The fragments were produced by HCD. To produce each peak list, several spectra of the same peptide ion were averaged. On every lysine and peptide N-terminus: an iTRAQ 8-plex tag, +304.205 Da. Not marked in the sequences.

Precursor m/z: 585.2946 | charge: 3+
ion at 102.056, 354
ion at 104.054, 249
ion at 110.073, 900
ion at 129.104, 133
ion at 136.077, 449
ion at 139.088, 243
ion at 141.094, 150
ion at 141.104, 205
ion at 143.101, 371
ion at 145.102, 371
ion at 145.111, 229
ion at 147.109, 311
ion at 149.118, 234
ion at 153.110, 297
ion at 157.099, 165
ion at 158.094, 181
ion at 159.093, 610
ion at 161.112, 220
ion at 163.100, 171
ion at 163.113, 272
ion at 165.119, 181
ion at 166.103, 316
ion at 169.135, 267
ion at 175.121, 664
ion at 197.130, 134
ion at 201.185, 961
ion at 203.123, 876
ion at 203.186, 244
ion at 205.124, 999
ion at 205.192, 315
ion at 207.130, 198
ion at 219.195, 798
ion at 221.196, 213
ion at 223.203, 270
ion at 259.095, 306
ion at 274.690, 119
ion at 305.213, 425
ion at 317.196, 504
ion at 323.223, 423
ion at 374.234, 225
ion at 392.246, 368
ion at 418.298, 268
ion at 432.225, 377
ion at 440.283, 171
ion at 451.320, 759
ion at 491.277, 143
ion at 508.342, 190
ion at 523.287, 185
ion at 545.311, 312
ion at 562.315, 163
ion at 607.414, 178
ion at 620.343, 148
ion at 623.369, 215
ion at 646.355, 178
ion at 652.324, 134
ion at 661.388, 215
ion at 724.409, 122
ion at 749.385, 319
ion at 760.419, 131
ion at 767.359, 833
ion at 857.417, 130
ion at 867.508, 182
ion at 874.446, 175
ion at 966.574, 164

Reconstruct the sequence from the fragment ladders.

Precursor record: m/z 585.2946 | charge 3+ | neutral mass 1752.862 Da.

For the y series, read from the C-terminus and start from water plus a proton (19.018):
y1 175.121: +156.103 = R
y3 317.196: +142.075 = maybe A + A
y4 432.225: +115.029 = D
y5 545.311: +113.086 = L/I
y6 646.355: +101.044 = T
y8 874.446: +228.091 = tentatively M + P, or N + N, order unknown
Beyond the last y ion, up to the whole peptide (MH+): 879.42 = a stretch that the mass alone does not identify

In the b series, reading runs from the N-terminus and begins at a proton (1.007):
b1 392.246: +391.239 = S with the terminal +304.21
b2 523.287: +131.041 = M
b3 652.324: +129.037 = E
b4 767.359: +115.035 = D

Joining the ladders at b 767.359 and y 874.446: 113.07 = L/I

So far the sequence reads SMEDL<228.091>TLD<142.075>R, with masses in place of the unread parts. Leu and Ile weigh the same, so both are written L.

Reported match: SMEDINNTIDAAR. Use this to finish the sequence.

Gap 228.091 -> NN (228.086)
Gap 142.075 -> AA (142.074)
Total: 1752.862 Da calculated, 1752.862 Da from the precursor.

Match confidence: almost certain
Interpreted peaks: 767.36: b4, 175.12: y1, 317.20: y3, 305.21: tag ion, 432.23: y4, 392.25: b1, 102.06: imm(E), 545.31: y5, 104.05: imm(M), 523.29: b2, 158.09: y1-NH3, 646.36: y6, 874.45: y8, 652.32: b3, 760.42: y7, 857.42: y8-NH3